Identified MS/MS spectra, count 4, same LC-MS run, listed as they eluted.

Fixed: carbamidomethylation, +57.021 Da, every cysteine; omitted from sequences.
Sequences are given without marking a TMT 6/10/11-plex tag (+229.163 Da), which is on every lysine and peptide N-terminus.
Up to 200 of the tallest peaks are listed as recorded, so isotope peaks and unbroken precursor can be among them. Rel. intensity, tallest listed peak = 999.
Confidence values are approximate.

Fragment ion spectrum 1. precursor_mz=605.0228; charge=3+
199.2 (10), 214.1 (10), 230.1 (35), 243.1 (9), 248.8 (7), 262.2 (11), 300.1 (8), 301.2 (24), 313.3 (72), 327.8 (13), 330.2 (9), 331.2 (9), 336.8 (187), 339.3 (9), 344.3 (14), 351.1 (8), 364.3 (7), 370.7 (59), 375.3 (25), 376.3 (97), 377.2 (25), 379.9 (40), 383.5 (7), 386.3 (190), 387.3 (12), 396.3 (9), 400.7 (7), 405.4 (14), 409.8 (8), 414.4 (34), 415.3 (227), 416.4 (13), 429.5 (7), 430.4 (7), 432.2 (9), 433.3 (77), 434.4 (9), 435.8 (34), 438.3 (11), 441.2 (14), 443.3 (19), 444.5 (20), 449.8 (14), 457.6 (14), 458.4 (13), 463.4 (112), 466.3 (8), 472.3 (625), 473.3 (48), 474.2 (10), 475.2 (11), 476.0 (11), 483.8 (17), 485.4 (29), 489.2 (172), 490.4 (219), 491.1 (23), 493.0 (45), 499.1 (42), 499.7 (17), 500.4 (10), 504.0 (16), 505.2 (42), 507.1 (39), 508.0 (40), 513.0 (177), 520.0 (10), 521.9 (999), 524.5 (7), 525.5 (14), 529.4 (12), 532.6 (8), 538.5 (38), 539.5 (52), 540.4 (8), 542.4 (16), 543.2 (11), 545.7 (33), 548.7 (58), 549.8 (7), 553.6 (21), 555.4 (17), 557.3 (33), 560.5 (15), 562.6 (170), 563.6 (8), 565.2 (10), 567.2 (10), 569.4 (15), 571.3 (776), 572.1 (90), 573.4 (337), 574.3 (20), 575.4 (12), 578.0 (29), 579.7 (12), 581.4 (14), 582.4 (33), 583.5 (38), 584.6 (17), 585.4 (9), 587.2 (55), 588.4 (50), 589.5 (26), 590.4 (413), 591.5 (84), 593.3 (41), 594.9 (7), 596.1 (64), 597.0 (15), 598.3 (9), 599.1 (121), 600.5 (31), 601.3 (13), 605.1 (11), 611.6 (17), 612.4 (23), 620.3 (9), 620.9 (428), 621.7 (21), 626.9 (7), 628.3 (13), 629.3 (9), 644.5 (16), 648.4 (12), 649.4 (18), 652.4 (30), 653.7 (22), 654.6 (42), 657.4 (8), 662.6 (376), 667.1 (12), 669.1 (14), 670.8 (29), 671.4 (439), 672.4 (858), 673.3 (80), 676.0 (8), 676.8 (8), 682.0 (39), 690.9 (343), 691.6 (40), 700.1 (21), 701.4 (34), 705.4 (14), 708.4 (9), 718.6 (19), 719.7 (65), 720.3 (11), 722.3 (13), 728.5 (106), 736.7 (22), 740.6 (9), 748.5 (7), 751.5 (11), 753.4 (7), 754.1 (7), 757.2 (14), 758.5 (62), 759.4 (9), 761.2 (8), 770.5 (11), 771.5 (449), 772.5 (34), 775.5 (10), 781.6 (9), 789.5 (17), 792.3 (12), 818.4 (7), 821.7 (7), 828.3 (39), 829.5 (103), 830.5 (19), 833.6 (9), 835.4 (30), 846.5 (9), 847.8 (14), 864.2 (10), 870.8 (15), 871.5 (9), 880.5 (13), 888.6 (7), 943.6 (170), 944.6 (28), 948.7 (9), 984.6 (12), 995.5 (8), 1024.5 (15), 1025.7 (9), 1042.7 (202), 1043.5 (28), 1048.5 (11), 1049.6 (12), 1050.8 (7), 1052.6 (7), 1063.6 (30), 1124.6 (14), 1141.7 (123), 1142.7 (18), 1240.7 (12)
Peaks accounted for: y(1) +K (376.3); y(2) +G (433.3); y(3) +G (490.4); y(4) +T(-18.01) (573.4); y(5) +V (672.4); y(5)++ (336.8); y(6) +V (771.5); y(7)++ +V (435.8); y(8)++ +N (493.0); b(1) +A (301.2); b(2) +I (414.4); b(3) +A (485.4); b(4) +D (600.5); b(5) +T (701.4); b(6) +G (758.5); b(7) +A (829.5); b(8) +N (943.6); b(9) +V (1042.7); b(9)++ (521.9); b(10) +V (1141.7); b(10)++ (571.3); b(11)++ +V (620.9); b(12)++ +T(-18.01) (662.6); b(13)++ +G (690.9); b(4)-H2O (582.4); b(8)-H2O++ (463.4); b(9)-H2O++ (513.0); b(10)-H2O++ (562.6); y(6)++ or a(2) (386.3); b(7)++ or y(2)-H2O (415.3); b(8)++ or y(3)-H2O (472.3); y(1) isotope (377.2); y(2) isotope (434.4); y(4) isotope (574.3); b(4) isotope (601.3); y(5) isotope (673.3); b(6) isotope (759.4); y(6) isotope (772.5); b(7) isotope (830.5); b(8) isotope (944.6); b(9) isotope (1043.5); b(10) isotope (1142.7)
Proposed peptides:
  AIADTGANVVVT(-18.01)GGK (good)
From protein: T-complex protein 1 subunit theta (CCT8, P50990)
Organism: Homo sapiens

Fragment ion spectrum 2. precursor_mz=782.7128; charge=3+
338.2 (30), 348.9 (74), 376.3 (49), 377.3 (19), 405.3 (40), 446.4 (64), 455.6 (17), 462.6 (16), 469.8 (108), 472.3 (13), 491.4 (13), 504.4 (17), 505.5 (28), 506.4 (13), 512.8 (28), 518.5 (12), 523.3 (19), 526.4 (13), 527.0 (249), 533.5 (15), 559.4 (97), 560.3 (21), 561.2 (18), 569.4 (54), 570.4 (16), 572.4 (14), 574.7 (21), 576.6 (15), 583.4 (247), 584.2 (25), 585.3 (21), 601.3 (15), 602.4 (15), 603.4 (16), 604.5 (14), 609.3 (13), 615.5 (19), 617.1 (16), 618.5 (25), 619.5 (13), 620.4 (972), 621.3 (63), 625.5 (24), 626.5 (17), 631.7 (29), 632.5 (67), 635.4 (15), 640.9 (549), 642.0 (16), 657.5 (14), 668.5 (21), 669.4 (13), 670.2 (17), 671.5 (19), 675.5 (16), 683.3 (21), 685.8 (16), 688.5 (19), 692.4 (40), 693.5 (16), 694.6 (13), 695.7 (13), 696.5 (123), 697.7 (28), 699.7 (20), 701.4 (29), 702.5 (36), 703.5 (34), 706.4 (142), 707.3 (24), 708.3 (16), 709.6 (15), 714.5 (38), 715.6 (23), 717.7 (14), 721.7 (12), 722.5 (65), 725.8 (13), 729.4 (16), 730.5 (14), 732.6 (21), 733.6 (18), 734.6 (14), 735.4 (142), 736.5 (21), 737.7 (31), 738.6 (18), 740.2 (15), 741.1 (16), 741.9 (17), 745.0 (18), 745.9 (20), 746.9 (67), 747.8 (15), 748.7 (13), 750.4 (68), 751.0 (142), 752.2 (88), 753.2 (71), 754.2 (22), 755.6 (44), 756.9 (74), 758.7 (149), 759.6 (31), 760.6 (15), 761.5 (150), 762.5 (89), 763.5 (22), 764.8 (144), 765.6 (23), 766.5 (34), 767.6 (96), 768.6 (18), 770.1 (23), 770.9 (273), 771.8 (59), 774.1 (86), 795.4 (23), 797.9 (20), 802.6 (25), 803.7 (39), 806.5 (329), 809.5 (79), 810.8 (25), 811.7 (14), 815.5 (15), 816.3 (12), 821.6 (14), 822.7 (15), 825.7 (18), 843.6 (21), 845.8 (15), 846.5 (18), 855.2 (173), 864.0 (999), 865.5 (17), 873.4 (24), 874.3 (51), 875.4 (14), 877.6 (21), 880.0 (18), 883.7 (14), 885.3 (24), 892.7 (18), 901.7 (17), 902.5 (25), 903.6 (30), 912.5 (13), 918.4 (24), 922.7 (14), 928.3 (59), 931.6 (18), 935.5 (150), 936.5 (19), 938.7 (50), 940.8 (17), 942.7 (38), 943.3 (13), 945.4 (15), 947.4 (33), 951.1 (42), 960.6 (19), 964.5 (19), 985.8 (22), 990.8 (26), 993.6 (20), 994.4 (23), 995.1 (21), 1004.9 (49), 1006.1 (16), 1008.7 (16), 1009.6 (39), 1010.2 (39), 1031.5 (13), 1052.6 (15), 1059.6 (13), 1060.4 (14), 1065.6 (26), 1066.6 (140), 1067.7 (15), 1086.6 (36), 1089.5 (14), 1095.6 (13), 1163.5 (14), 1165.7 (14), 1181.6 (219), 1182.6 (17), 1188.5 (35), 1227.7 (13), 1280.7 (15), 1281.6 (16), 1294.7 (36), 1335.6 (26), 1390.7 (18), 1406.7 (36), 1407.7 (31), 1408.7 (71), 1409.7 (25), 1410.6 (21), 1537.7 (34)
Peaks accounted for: y(2) +YR (338.2); y(5) +PGQ (620.4); y(6) +D (735.4); y(8) +EA (935.5); y(9) +M (1066.6); y(10) +N(+0.98) (1181.6); y(11) +L (1294.7); y(12) +N (1408.7); y(13) +E (1537.7); y(16)++ +LHI (951.1); b(2) +SE (446.4); b(3) +L (559.4); b(4) +H (696.5); b(5) +I (809.5); b(6) +E (938.7); b(6)++ (469.8); b(7)++ +N (527.0); b(8)++ +L (583.4); b(9)++ +N(+0.98) (640.9); b(10)++ +M (706.4); b(11)++ +E (770.9); b(13)++ +AD (864.0); b(17)++ (1086.6); b(13)-H2O++ (855.2); y(7) or b(12)++ (806.5); b(3) isotope (560.3); y(5) isotope (621.3); y(6) isotope (736.5); y(8) isotope (936.5); y(9) isotope (1067.7); y(10) isotope (1182.6); y(12) isotope (1409.7)
Proposed peptides:
  SELHIENLN(+0.98)MEADPGQYR (firm)
From protein: Basigin (BSG, P35613)
Organism: Homo sapiens

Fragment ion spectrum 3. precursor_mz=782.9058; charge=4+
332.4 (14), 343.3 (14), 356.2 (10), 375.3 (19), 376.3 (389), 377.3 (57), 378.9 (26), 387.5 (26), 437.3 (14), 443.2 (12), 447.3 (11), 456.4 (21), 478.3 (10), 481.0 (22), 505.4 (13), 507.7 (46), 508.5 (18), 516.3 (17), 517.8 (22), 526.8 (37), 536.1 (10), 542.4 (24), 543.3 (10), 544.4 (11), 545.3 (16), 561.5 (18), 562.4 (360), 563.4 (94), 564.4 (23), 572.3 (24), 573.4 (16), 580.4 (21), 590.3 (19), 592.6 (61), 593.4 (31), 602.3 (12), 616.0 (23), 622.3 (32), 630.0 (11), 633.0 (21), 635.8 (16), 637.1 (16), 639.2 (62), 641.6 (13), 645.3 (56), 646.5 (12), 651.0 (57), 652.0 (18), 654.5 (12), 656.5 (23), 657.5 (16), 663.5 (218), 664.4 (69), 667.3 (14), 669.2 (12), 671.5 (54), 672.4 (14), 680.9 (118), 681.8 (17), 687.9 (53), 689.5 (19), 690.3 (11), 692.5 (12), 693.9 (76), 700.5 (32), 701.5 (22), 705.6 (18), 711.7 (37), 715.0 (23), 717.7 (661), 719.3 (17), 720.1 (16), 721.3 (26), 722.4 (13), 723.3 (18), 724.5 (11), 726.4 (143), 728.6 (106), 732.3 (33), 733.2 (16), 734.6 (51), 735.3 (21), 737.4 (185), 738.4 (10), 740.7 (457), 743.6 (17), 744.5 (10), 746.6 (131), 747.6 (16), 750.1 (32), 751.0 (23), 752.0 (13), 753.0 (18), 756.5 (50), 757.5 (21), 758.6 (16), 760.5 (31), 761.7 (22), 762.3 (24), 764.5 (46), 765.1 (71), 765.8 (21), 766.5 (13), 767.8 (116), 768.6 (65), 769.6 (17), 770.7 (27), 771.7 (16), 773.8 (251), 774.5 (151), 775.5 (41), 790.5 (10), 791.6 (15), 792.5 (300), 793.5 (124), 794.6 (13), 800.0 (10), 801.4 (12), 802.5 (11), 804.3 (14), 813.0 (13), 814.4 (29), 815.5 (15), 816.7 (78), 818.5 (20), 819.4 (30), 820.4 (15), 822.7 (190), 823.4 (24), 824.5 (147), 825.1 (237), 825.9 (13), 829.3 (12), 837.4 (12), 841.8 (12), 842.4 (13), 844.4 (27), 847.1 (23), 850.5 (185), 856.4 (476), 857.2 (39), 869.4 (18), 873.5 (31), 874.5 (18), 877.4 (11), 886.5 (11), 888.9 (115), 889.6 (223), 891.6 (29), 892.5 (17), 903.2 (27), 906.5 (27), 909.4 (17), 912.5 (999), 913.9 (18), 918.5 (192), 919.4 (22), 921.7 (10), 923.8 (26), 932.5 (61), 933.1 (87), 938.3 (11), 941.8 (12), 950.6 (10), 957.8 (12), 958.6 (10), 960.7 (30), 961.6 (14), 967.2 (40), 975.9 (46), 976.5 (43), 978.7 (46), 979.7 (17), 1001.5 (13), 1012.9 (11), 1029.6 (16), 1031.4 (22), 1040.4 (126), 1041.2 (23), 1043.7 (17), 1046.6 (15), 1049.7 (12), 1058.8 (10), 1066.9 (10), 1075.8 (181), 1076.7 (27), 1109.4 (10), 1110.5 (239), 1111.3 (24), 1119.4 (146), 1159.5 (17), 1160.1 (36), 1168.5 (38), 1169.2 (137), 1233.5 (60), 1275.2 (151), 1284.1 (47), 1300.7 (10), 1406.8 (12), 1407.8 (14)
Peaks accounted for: y(1) +K (376.3); y(2) +W (562.4); y(3) +T (663.5); y(4) +E (792.5); y(5) +V (891.6); y(6) +S (978.7); b(3) +DNL (572.3); b(5) +EL (814.4); b(12)++ (767.8); b(14)++ +IE (888.9); b(17)++ +SSQ (1040.4); b(18)++ +A (1075.8); b(19)++ +S (1119.4); y(4)-H2O (774.5); b(19)-H2O++ or b(19)-NH3++ (1110.5); y(1) isotope (377.3); y(2) isotope (563.4); y(3) isotope (664.4); y(4) isotope (793.5); b(5) isotope (815.5); y(5) isotope (892.5); y(6) isotope (979.7)
Proposed peptides:
  DNLELPSAEHQAIESSQASVETWK via the M+1 peak (firm)
From protein: Splicing factor ESS-2 homolog (ESS2, Q96DF8)
Organism: Homo sapiens

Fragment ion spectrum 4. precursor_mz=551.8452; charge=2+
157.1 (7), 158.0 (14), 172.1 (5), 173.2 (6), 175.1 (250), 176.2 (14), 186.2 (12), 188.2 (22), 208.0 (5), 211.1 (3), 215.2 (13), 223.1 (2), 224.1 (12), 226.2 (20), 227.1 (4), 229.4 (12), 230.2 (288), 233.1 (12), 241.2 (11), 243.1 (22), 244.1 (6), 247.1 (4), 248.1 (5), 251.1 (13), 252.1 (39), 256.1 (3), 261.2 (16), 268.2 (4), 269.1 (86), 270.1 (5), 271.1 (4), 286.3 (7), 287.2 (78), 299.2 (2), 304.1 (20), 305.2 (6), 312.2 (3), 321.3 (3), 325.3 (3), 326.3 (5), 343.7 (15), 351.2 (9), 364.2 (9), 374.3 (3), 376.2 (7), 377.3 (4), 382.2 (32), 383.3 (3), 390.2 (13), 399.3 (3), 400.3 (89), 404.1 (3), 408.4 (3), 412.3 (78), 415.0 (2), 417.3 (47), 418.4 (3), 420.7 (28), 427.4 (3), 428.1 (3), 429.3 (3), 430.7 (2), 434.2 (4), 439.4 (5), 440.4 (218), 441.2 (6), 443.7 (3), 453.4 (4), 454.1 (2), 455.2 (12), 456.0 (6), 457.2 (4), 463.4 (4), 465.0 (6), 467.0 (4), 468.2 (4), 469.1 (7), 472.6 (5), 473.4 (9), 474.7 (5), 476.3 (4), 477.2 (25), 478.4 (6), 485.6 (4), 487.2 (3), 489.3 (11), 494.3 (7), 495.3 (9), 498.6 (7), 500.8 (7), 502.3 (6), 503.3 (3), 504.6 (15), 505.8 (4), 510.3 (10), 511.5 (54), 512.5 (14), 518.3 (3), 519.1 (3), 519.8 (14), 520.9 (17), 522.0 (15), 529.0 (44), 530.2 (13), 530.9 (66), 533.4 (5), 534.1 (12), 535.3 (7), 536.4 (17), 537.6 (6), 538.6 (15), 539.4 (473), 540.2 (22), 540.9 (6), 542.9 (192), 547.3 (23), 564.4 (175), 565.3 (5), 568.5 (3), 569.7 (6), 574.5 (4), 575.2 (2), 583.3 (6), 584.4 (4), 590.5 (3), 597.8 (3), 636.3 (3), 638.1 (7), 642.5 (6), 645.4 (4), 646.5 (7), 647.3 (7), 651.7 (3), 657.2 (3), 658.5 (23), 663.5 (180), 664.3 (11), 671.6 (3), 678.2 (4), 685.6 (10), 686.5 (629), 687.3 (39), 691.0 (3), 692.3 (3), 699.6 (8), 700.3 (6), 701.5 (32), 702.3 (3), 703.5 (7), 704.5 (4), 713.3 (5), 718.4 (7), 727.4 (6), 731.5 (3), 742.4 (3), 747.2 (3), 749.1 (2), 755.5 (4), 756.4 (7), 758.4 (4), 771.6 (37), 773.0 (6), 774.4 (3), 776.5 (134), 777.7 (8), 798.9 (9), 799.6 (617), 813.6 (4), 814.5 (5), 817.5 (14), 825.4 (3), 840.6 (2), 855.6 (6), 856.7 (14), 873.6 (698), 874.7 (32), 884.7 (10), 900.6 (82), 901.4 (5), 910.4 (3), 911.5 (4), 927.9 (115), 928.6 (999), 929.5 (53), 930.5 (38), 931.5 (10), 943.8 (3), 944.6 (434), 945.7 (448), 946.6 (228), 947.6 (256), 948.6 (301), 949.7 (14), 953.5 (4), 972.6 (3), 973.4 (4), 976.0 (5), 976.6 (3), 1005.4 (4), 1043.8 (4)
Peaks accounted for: y(1) +R (175.1); y(2) +E (304.1); y(3) +I (417.3); y(4) +F (564.4); y(5) +V (663.5); y(6) +I (776.5); b(2) +PI (440.4); b(3) +V (539.4); b(4) +F (686.5); b(5) +I (799.6); b(6) +E (928.6); y(2)-NH3 (287.2); y(3)-NH3 (400.3); y(4)-NH3 (547.3); a(2) (412.3); a(3) (511.5); a(4) (658.5); a(5) (771.6); a(6) (900.6); prec-H2O++ (542.9); y(3) isotope (418.4); b(2) isotope (441.2); y(4) isotope (565.3); y(5) isotope (664.3); y(6) isotope (777.7); b(6) isotope (929.5)
Proposed peptides:
  PIVFIER (good)

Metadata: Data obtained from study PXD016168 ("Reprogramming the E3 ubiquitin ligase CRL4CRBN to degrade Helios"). The sample analysed here came from Homo sapiens. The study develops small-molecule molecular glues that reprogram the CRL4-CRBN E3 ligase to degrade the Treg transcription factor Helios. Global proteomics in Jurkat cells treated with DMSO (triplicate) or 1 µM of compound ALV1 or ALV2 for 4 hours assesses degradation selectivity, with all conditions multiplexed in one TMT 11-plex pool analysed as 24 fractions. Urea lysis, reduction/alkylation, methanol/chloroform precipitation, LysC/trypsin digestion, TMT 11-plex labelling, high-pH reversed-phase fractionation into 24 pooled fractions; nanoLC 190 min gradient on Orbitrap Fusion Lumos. Sample conditions: run type: fraction series; strain: Jurkat; material: cells; health: T-cell acute lymphoblastic leukemia cell line; time: 4 hours; tmt channels: vehicle (DMSO) x3, ALV1 1 µM, ALV2 1 µM; fraction: 15. The proteins underwent trypsin digestion. Instrument: Orbitrap Fusion Lumos, CID. MS2 resolution: low (0.5 m/z tolerance).